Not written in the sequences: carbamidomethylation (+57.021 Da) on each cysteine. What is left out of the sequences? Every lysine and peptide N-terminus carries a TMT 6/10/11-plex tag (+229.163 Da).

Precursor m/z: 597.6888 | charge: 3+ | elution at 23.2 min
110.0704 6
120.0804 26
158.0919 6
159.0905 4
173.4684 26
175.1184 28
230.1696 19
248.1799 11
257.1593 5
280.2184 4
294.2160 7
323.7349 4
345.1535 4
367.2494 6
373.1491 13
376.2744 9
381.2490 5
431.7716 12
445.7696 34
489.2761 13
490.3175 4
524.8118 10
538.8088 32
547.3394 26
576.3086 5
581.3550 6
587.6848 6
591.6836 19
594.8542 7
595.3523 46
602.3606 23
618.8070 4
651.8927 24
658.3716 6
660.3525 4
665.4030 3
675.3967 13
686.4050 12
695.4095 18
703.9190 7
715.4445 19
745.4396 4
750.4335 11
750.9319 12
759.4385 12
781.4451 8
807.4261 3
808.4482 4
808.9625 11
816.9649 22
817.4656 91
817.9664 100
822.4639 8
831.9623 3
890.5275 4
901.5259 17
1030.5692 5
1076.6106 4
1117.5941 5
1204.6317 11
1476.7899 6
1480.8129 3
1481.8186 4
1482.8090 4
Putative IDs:
#1 KSSEWLLSQVR - 0.99
PTMs: only the fixed ones | Matched intensity: 44% | Bonds covered: 10 of 10 | Protein's organism: Chaetomium thermophilum | Measured neutral mass: 1790.045 Da | Order not fixed by the main ion series: none
Fragment matches:
y1 +R: 175.1184
y4 +SQV: 489.2761
y5 +L: 602.3606
y6 +L: 715.4445
y7 +W: 901.5259
y8 +E: 1030.5692
y9 +S: 1117.5941
y10 +S: 1204.6317
b1²⁺ +K: 294.2160
b3²⁺ +SS: 381.2490
b4 +E: 890.5275
b4²⁺: 445.7696
b5 +W: 1076.6106
b5²⁺: 538.8088
b6²⁺ +L: 595.3523
b7²⁺ +L: 651.8927
b8²⁺ +S: 695.4095
b9²⁺ +Q: 759.4385
y1-NH3: 158.0919
y2-NH3: 257.1593
b8-H2O²⁺: 686.4050
b9-H2O²⁺: 750.4335
b9-NH3²⁺: 750.9319
prec-H2O³⁺: 591.6836
imm. W: 159.0905
intact tag: 230.1696

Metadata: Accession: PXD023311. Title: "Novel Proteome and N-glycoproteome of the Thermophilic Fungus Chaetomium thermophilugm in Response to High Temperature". The sample comes from Thermochaetoides thermophila. The sample: strain: CGMCC 3.17990; material: mycelium; medium: CCM medium; time: 3 days growth; temperature: 30, 50 and 55 °C mixed in one TMT set; fraction: 7. The peptides come from proteins digested with trypsin. The instrument in this experiment was Q Exactive Plus; ions were fragmented by HCD.